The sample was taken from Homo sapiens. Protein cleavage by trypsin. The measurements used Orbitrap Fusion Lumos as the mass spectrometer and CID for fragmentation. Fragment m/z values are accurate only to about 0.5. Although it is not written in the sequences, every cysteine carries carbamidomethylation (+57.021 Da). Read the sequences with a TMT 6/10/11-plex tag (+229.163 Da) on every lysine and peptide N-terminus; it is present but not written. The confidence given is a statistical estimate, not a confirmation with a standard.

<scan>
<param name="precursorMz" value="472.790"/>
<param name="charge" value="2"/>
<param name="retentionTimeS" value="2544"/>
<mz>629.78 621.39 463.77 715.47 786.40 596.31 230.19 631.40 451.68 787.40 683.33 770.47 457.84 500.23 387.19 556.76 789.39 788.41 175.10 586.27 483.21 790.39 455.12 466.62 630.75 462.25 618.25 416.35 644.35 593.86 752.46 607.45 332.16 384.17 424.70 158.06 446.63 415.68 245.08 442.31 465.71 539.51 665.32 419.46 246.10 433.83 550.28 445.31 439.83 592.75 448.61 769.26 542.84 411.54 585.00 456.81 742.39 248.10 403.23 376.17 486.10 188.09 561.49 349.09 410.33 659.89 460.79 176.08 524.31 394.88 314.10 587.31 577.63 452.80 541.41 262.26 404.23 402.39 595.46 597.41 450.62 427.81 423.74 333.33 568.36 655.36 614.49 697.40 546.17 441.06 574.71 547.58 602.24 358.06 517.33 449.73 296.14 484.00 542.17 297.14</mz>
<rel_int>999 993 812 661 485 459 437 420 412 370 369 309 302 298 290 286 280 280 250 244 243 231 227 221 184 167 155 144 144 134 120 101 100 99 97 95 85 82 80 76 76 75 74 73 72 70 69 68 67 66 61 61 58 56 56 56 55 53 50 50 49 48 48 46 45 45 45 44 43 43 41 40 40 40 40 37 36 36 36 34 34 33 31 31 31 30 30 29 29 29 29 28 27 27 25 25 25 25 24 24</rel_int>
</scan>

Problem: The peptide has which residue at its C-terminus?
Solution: Arginine, R.

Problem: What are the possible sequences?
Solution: PGVLSSR 99%

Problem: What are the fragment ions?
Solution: 158.06: y1-NH3, 175.10: y1, 245.08: y2-NH3, 332.16: y3-NH3, 349.09: y3, 384.17: b2, 462.25: y4, 463.77: precursor-H2O 2+, 483.21: b3, 596.31: b4, 597.41: b4 isotope, 618.25: y6, 665.32: b5-H2O, 683.33: b5, 752.46: b6-H2O, 770.47: b6

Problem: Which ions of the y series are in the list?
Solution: y1, y3, y4 and y6.

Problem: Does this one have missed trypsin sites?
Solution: No missed sites.

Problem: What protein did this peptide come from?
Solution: Inter-alpha-trypsin inhibitor heavy chain H4 (ITIH4, Q14624), residues 662 to 668; the same sequence is also encoded elsewhere (other genes: 1).